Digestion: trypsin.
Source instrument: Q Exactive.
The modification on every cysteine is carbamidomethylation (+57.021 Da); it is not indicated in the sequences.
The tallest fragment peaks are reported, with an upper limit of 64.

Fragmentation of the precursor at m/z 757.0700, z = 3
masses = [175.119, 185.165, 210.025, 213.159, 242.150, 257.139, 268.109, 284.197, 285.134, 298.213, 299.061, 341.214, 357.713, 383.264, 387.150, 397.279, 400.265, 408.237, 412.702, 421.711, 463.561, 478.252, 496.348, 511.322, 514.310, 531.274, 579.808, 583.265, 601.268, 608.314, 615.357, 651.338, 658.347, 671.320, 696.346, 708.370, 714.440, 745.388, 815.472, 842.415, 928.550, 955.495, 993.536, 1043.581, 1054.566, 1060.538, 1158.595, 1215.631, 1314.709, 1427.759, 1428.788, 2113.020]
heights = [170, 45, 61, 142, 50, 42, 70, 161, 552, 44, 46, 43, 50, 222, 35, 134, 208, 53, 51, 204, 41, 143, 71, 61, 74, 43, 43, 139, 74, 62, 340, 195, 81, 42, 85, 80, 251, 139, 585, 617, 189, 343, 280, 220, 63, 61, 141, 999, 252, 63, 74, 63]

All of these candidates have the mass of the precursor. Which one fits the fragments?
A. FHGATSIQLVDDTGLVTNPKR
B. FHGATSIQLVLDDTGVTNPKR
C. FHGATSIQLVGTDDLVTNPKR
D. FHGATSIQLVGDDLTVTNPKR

Option: D; peptide: FHGATSIQLVGDDLTVTNPKR.

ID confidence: almost certain
Assigned peaks: y1 +R 175.12; y3 +PK 400.27; y4 +N 514.31; y5 +T 615.36; y6(2+) +V 357.71; y7 +T 815.47; y7(2+) 408.24; y8 +L 928.55; y9 +D 1043.58; y10 +D 1158.60; y10(2+) 579.81; y11 +G 1215.63; y11(2+) 608.31; y12 +V 1314.71; b2 +FH 285.13; b6 601.27; b8 +IQ 842.42; b8(2+) 421.71; b9 +L 955.50; b9(2+) 478.25; b10 +V 1054.57; b13(2+) +GDD 671.32; b6-H2O 583.27; b7-H2O 696.35; b8-H2O(2+) 412.70; a2 257.14; internal LV-CO 185.17; internal LV 213.16; internal IQ 242.15; internal QLV 341.21; internal VGDD 387.15